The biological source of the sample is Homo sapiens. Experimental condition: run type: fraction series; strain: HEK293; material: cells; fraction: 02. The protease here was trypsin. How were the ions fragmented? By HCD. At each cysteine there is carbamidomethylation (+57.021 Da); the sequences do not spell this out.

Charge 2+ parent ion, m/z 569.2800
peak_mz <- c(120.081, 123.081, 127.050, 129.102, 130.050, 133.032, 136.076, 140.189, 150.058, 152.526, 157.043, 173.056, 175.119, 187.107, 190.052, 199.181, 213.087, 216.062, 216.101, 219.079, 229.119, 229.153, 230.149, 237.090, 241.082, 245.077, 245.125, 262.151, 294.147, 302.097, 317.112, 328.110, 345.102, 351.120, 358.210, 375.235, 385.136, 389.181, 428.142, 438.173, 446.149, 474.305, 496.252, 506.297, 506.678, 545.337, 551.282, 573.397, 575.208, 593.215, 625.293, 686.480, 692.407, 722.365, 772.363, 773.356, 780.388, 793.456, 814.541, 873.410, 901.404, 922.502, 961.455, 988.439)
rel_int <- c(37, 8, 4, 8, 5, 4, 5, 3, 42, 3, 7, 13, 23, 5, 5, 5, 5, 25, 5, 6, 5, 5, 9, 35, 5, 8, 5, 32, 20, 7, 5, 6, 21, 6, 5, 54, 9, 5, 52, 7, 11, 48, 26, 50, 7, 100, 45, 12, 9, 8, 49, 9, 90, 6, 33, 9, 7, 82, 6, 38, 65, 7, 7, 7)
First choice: [Carbamyl]-GDETFAVLSR
Conf.: 0.99
Share of listed intensity explained: 50%; From protein: 5'-nucleotidase domain-containing protein 2 (NT5DC2, Q9H857); Residues: 247-256; Species: Homo sapiens; Measured neutral mass: 1136.545 Da
Interpreted peaks: 545.34 -> y_5; 692.41 -> y_6; 793.46 -> y_7; 375.24 -> y_3; 428.14 -> b_4-H2O; 474.31 -> y_4; 120.08 -> imm. F; 262.15 -> y_2; 216.06 -> b_2; 175.12 -> y_1; 345.10 -> b_3; 446.15 -> b_4; 575.21 -> b_5-H2O; 593.22 -> b_5; 245.08 -> internal DE; 922.50 -> y_8; 245.13 -> y_2-NH3; 317.11 -> a_3; 358.21 -> y_3-NH3